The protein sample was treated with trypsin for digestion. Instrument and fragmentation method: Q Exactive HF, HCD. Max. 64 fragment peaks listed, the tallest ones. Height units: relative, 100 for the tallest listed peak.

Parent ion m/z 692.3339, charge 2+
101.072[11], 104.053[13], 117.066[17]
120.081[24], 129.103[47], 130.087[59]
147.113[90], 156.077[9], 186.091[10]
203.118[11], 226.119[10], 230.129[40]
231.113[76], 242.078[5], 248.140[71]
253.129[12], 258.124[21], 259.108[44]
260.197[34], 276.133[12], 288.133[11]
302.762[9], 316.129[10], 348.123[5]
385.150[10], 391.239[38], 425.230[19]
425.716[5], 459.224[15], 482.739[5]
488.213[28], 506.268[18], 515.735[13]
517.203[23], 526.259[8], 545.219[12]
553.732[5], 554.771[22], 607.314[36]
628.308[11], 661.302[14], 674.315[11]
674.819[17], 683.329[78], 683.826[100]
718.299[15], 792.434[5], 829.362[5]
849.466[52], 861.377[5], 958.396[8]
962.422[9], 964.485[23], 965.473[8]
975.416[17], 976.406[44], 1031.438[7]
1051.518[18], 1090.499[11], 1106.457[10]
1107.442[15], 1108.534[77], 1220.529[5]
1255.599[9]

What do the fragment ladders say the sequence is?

The precursor's neutral mass is 1382.653 Da, given m/z 692.3339 and charge 2+.

In the y series, reading runs from the C-terminus and begins at water plus a proton (19.018):
y1 147.113: +128.095 = K
y2 260.197: +113.084 = L/I
y3 391.239: +131.042 = M
y4 506.268: +115.029 = D
y5 607.314: +101.046 = T
y6 792.434: +185.120 = K(+57.02)
y7 849.466: +57.032 = G
y8 964.485: +115.019 = D
y9 1051.518: +87.033 = S
y10 1108.534: +57.016 = G
y11 1255.599: +147.065 = F
From the final y ion to the whole peptide (MH+): 128.06 = Q

It matches QFGSDGK[Carbamidomethyl]TDMLK, which is 1382.650 Da by calculation. The mass differences alone cannot distinguish L from I.

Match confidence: 90%
Assigned peaks:
m/z 101.072: a(1)
m/z 104.053: imm M
m/z 120.081: imm F
m/z 129.103: y(1)-H2O
m/z 130.087: y(1)-NH3
m/z 147.113: y(1)
m/z 248.140: a(2)
m/z 258.124: b(2)-H2O
m/z 259.108: b(2)-NH3
m/z 260.197: y(2)
m/z 276.133: b(2)
m/z 316.129: b(3)-NH3
m/z 348.123: internal-TDM
m/z 391.239: y(3)
m/z 425.230: y(7)++
m/z 459.224: internal-DGK[Carbamidomethyl]T
m/z 482.739: y(8)++
m/z 488.213: b(9)-H2O++
m/z 506.268: y(4)
m/z 517.203: b(5)-H2O
m/z 526.259: y(9)++
m/z 553.732: b(10)-H2O++
m/z 554.771: y(10)++
m/z 607.314: y(5)
m/z 628.308: y(11)++
m/z 683.329: prec-H2O++
m/z 683.826: prec-NH3++
m/z 792.434: y(6)
m/z 849.466: y(7)
m/z 861.377: b(8)-NH3
m/z 964.485: y(8)
m/z 975.416: b(9)-H2O
m/z 976.406: b(9)-NH3
m/z 1051.518: y(9)
m/z 1090.499: y(10)-H2O
m/z 1106.457: b(10)-H2O
m/z 1107.442: b(10)-NH3
m/z 1108.534: y(10)
m/z 1220.529: b(11)-NH3
m/z 1255.599: y(11)